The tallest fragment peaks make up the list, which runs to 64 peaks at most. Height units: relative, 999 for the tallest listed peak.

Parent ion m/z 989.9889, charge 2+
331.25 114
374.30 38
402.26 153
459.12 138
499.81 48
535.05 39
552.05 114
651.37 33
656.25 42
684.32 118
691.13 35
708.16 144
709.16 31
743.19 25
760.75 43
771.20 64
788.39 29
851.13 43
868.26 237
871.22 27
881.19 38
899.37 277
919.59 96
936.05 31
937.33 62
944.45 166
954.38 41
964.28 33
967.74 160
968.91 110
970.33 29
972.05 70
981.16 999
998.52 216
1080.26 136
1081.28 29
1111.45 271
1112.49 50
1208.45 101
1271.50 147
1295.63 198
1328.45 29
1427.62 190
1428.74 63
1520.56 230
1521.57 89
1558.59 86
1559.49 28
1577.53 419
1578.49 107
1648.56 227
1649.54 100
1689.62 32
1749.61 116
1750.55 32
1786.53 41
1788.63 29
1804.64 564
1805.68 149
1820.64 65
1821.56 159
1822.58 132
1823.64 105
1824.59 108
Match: [TMT6plex]-TAGPQSQVLC[Carbamidomethyl]GVMMDR
Probability correct: 99%
Mods: a TMT 6/10/11-plex tag on the N-terminus and carbamidomethylation on C10; Precursor error: -0.2 ppm; Cleavages seen: 14 of 15; Protein: Alpha-adducin (Add1, Q9QYC0); Location: 516-531; Species: Mus musculus; Precursor neutral mass: 1977.963 Da
Annotated peaks: b1 = 331.25; a2 = 374.30; b2 = 402.26; b3 = 459.12; y4-NH3 = 535.05; y4 = 552.05; y5 = 651.37; a5 = 656.25; b5 = 684.32; y6-NH3 = 691.13; y6 = 708.16; y6 iso1 = 709.16; a6 = 743.19; y13^2 = 760.75; b6 = 771.20; y7-NH3 = 851.13; y7 = 868.26; a7 = 871.22; b7-H2O = 881.19; b7 = 899.37; y8-NH3 = 964.28; a8 = 970.33; b8 = 998.52; y9 = 1080.26; y9 iso1 = 1081.28; b9 = 1111.45; b9 iso1 = 1112.49; y10 = 1208.45; b10 = 1271.50; y11 = 1295.63; b11 = 1328.45; b12 = 1427.62; b12 iso1 = 1428.74; y13 = 1520.56; y13 iso1 = 1521.57; b13 = 1558.59; y14 = 1577.53; y14 iso1 = 1578.49; y15 = 1648.56; y15 iso1 = 1649.54; b14 = 1689.62; b15-H2O = 1786.53; b15 = 1804.64; b15 iso1 = 1805.68

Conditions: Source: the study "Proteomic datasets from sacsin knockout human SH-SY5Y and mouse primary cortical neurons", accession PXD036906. Source species: Mus musculus. Protein digestion was performed with trypsin. Peptides were fragmented with CID. The fragment scans are low resolution (about ±0.5 m/z).